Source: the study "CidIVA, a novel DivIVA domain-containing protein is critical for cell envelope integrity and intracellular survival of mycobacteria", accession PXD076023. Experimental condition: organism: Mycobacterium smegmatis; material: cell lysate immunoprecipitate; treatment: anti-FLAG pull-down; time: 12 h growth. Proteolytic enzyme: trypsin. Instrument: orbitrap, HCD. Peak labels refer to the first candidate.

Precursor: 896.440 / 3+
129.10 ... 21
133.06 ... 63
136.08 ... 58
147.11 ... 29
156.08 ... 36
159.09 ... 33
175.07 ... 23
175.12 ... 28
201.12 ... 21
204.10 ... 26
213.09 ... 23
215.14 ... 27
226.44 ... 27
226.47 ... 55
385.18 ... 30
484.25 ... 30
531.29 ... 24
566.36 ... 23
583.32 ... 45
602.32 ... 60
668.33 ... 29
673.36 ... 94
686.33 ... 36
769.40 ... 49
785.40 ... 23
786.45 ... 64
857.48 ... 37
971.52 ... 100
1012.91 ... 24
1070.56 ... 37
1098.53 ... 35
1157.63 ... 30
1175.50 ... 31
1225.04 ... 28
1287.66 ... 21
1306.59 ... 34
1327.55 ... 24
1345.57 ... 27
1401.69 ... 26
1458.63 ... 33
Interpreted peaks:
175.12: y1 +R
531.29: y4 +QLD
602.32: y5 +A
673.36: y6 +A
786.45: y7 +L
857.48: y8 +A
971.52: y9 +N
1157.63: y11 +SV
1401.69: y13 +DE
686.33: b7
785.40: b8 +V
1070.56: b11 +ADV
668.33: b7-H2O
215.14: a2
201.12: internal VT
Proposed sequence: EIDGTAVVADVTDDESVNALAAQLDR
Confidence: 0.90
Runners-up: none close
Elemental formula: C111H183N31O46
Calculated monoisotopic mass: 2686.2933 Da
Matched intensity: 43%
Order not shown by the fragments: E1-V7, A9-V11, T12-D13, D14-E15, S16-V17, Q23-D25